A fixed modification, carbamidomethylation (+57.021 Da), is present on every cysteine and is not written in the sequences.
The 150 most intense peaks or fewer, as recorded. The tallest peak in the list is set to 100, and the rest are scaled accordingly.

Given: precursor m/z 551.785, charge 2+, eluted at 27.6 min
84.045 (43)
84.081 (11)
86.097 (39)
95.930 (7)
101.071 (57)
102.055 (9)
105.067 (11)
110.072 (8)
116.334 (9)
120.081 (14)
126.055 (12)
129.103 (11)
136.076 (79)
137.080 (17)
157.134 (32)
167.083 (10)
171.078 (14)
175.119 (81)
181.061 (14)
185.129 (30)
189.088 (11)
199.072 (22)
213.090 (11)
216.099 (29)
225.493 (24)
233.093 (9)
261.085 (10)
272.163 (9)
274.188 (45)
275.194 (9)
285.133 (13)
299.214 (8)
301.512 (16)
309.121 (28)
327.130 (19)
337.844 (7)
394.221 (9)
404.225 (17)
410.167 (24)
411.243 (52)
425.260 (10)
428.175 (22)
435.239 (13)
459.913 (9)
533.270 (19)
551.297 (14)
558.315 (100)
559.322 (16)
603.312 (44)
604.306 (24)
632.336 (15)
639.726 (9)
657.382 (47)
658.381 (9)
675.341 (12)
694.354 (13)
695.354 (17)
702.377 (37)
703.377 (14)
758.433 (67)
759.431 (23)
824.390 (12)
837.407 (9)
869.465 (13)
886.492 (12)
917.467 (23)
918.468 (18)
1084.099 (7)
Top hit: ESQTVFHVR (very strong, 99%)
Modified residues: none
Elemental formula: C48H75N15O15
Calculated mass: 1101.5567 Da
Backbone bonds with an ion: 7 of 8
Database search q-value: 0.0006
Measured neutral mass: 1101.555 Da
Residues whose order the peaks leave open: E1-S2
Explained peaks:
175.12,y1
274.19,y2
411.24,y3
558.32,y4
657.38,y5
758.43,y6
886.49,y7
394.22,y3-NH3
869.47,y7-NH3
435.24,y7-NH3++
199.07,b2-H2O
327.13,b3-H2O
428.18,b4-H2O
102.06,a1
189.09,a2
84.05,imm E-H2O
101.07,imm Q
110.07,imm H
120.08,imm F
275.19,y2 M+1
559.32,y4 M+1
658.38,y5 M+1
759.43,y6 M+1

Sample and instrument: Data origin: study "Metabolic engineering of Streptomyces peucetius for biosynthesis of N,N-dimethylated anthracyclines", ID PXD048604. Sample: Streptomyces peucetius subsp. caesius. Protein cleavage by trypsin. Note that the data were acquired on Q Exactive HF with HCD fragmentation.